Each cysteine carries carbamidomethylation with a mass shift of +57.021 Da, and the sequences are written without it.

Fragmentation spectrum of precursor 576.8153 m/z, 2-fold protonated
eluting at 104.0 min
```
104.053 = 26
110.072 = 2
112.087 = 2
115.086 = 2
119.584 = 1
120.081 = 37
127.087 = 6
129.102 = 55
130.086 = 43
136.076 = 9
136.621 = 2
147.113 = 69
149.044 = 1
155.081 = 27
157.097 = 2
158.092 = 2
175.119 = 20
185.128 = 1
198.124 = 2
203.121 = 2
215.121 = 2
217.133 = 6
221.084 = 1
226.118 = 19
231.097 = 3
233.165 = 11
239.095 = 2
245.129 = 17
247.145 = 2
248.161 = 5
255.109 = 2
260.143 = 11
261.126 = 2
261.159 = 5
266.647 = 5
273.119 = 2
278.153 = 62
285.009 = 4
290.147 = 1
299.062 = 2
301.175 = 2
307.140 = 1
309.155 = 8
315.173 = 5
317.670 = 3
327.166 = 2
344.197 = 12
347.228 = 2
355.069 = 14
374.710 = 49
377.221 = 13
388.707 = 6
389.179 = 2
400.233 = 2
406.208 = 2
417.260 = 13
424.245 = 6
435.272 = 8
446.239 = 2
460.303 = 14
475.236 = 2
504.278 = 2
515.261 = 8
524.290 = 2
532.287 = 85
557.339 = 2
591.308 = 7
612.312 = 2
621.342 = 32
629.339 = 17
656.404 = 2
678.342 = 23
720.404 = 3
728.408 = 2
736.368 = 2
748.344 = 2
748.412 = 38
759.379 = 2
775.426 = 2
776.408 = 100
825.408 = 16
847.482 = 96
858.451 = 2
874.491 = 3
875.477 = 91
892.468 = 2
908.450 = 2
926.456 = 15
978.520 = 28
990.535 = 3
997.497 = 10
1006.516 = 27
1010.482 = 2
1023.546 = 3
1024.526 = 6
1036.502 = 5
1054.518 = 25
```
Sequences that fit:
#1 FLRDPFVMK | firm, 99%
Modified residues: none; Chemical formula: C55H85N13O12S; Share of listed intensity explained: 72%; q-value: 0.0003; Neutral mass: 1151.616 Da
Peak assignments: imm. M at 104.053 | imm. R-NH3 at 112.087 | imm. F at 120.081 | y1-H2O at 129.102 | y1-NH3 at 130.086 | y1 at 147.113 | int. PF-CO at 217.133 | a2 at 233.165 | int. PF at 245.129 | int. FV at 247.145 | y2-H2O at 260.143 | y2-NH3 at 261.126 | b2 at 261.159 | b4++ at 266.647 | y2 at 278.153 | b5++ at 315.173 | int. PFV at 344.197 | y3 at 377.221 | b6++ at 388.707 | b3-NH3 at 400.233 | b3 at 417.260 | int. PFVM at 475.236 | b4-NH3 at 515.261 | y4 at 524.290 | b4 at 532.287 | b5-NH3 at 612.312 | y5 at 621.342 | b5 at 629.339 | y6 at 736.368 | a6 at 748.412 | b6-NH3 at 759.379 | b6 at 776.408 | a7 at 847.482 | b7-NH3 at 858.451 | b7 at 875.477 | y7 at 892.468 | a8 at 978.520 | b8 at 1006.516

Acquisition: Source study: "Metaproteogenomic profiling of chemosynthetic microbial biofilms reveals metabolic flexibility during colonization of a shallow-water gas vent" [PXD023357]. Sample conditions: organism: microbial mat metagenome (Epsilon- and Gammaproteobacteria); material: filamentous microbial biofilm; setting: shallow-water marine gas vent, about 3 m depth; extract: total protein, Laemmli buffer and urea, in-gel trypsin digest; method: label-free nanoLC-MS/MS, C18, Q Exactive HF, data-dependent acquisition. Enzyme used for proteolysis: trypsin.